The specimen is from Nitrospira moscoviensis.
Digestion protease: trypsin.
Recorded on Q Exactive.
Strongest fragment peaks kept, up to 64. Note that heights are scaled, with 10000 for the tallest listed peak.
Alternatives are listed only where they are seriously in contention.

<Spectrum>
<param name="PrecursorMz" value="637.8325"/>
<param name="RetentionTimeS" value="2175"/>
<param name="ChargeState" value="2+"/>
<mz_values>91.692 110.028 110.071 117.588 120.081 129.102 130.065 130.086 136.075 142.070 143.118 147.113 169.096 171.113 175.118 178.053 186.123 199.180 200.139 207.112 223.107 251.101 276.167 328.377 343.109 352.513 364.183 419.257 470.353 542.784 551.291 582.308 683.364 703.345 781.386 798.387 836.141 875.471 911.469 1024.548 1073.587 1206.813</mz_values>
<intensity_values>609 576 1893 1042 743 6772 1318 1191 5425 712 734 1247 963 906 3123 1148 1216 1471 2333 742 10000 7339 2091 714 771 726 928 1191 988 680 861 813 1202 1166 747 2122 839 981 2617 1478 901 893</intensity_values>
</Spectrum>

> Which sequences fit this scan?
SYLLDTYSGKK, secure, 99%

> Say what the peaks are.
- a2, 223.107
- b2, 251.101
- y1-H2O, 129.102
- imm Y, 136.075
- y8, 911.469
- y7, 798.387
- y9, 1024.548
- y1, 147.113
- int GK, 186.123
- y6, 683.364
- y1-NH3, 130.086
- y4, 419.257
- b3, 364.183
- y5, 582.308

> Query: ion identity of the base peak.
m/z 223.107 corresponds to a2, i.e. the first 2 residues (SY), charge 1+, minus CO.